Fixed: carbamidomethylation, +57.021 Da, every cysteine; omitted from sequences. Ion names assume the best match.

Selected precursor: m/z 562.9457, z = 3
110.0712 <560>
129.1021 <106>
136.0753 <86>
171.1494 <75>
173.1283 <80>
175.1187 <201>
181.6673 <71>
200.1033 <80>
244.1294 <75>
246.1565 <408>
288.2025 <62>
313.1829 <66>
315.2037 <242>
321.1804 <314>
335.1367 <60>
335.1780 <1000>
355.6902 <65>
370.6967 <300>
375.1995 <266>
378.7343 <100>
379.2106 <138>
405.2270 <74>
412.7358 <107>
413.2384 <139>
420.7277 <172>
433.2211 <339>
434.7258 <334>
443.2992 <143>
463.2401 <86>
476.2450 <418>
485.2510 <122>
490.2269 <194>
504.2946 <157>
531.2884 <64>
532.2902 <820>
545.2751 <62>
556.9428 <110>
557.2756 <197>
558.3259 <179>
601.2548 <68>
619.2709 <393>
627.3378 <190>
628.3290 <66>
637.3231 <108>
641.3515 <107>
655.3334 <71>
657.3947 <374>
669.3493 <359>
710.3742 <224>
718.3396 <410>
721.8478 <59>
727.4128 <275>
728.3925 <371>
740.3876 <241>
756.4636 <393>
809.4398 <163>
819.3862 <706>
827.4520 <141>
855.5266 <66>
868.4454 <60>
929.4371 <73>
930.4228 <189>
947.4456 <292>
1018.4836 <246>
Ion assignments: 175.1187 y1 | 246.1565 y2 | 375.1995 y3 | 490.2269 y4 | 619.2709 y5 | 718.3396 y6 | 819.3862 y7 | 947.4456 y8 | 1018.4836 y9 | 433.2211 b3 | 532.2902 b4 | 669.3493 b5 | 335.1780 b5^2 | 740.3876 b6 | 370.6967 b6^2 | 868.4454 b7 | 434.7258 b7^2 | 485.2510 b8^2 | 601.2548 y5-18 | 929.4371 y8-18 | 930.4228 y8-17 | 476.2450 b8-18^2 | 405.2270 a3 | 504.2946 a4 | 641.3515 a5 | 556.9428 precursor-18^3 | 557.2756 precursor-17^3 | 200.1033 int. AQ | 110.0712 imm(H)
Matches: {"RFEVHAQTVEDEAR": "99%"}
Modifications: none
Molecular formula: C71H111N23O25
Share of listed intensity explained: 64%
Precursor neutral mass: 1685.815 Da
Order not shown by the fragments: R1-E3

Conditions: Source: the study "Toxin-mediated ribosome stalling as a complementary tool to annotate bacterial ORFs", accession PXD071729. The sample originates from Mycobacterium tuberculosis H37Rv. Proteins were subjected to digestion with trypsin. Instrument for these spectra: Orbitrap Eclipse.